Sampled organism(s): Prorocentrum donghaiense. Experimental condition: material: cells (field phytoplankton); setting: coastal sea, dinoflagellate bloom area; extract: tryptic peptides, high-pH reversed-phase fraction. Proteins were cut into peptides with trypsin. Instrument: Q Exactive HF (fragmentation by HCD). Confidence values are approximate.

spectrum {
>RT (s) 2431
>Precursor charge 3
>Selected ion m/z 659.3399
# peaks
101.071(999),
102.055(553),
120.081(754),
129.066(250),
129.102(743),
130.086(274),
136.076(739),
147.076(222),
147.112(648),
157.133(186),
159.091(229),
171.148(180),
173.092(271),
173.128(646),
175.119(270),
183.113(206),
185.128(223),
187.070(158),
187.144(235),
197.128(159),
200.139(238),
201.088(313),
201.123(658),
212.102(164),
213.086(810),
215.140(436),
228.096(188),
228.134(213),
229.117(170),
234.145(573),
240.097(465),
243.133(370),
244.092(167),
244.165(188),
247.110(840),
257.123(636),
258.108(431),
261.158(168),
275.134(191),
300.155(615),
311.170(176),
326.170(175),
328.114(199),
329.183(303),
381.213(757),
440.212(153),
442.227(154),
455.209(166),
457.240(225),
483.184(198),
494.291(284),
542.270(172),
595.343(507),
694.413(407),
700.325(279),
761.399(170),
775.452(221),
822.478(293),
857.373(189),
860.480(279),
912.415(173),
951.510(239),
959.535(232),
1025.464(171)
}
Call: SLQQQDPDIEQVTIFSK [0.99]
PTMs: none | Molecular formula: C86H138N22O31 | Intensity explained: 47% | Cleavages seen: 12 of 16 | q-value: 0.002 | Protein match: Transmembrane 9 superfamily member (PCOR1329_LOCUS76586, A0ABN9XLF5) | Neutral mass: 1974.998 Da | Order not fixed by the main ion series: S1-L2, Q5-D6, P7-I9
Peak annotations: 101.071 (Imm-Q); 102.055 (Imm-E); 120.081 (Imm-F); 129.102 (y1-H2O); 130.086 (y1-NH3); 147.112 (y1); 173.128 (a2); 183.113 (b2-H2O); 201.123 (b2); 234.145 (y2); 311.170 (b3-H2O); 326.170 (int. PDI); 328.114 (int. DPD); 329.183 (b3); 381.213 (y3); 440.212 (b4-NH3); 455.209 (int. PDIE); 457.240 (b4); 494.291 (y4); 595.343 (y5); 694.413 (y6); 700.325 (b6); 822.478 (y7); 951.510 (y8)